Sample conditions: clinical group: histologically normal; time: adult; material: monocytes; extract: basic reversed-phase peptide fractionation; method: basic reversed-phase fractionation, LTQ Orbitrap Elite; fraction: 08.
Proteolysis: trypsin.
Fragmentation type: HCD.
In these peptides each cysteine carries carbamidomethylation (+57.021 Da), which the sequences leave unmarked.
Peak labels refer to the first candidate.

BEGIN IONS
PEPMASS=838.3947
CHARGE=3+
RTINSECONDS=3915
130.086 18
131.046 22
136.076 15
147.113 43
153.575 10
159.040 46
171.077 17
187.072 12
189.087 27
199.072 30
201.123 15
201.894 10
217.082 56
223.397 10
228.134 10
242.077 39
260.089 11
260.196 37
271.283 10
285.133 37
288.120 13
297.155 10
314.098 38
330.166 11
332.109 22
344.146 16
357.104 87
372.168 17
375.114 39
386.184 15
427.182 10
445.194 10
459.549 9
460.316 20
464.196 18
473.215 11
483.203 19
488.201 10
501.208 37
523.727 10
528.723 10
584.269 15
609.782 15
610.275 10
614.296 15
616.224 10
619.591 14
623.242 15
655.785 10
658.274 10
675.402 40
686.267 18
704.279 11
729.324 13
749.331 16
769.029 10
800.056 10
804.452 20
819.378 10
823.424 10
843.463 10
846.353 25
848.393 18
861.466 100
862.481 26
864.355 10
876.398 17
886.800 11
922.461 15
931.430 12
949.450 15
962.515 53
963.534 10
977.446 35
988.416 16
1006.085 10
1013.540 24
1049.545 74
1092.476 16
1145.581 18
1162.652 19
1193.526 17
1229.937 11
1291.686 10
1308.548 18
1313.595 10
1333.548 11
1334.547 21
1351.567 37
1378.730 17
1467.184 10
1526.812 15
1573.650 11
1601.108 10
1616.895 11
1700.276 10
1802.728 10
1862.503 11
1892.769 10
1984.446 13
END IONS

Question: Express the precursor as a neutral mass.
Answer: Evaluating 3 × (m/z − 1.00728) gives 2512.162 Da.

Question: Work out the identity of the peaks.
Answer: 147.113: y1 +K; 260.196: y2 +I; 460.316: y4 +SL; 675.402: y6 +TN; 804.452: y7 +E; 861.466: y8 +G; 962.515: y9 +T; 1049.545: y10 +S; 1162.652: y11 +L; 1291.686: y12 +E; 1378.730: y13 +S; 159.040: b1 +[Carbamyl]-D; 260.089: b2 +T; 375.114: b3 +D; 488.201: b4 +L; 704.279: b6 +DT; 988.416: b8 +FH; 1351.567: b11 +FSE; 130.086: y1-NH3; 843.463: y8-H2O; 242.077: b2-H2O; 357.104: b3-H2O; 686.267: b6-H2O; 1333.548: b11-H2O; 846.353: b15-H2O(2+); 131.046: a1; 171.077: int ST-H2O; 187.072: int GE; 189.087: int ST; 199.072: int TD-H2O; 201.123: int LS; 217.082: int TD; 285.133: int FH; 288.120: int TGE; 330.166: int TDL; 344.146: int DLD; 372.168: int HFS; 386.184: int TFH; 445.194: int TDLD; 501.208: int DTFH

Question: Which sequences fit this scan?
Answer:
1. [Carbamyl]-DTDLDTFHFSELSTGETNSLIK (0.99)

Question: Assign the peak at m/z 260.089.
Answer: m/z 260.089 is labelled b2, which refers to the first 2 residues (DT), charge 1+.

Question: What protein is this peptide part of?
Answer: Toll-like receptor 2 (TLR2, O60603), residues 231 to 252.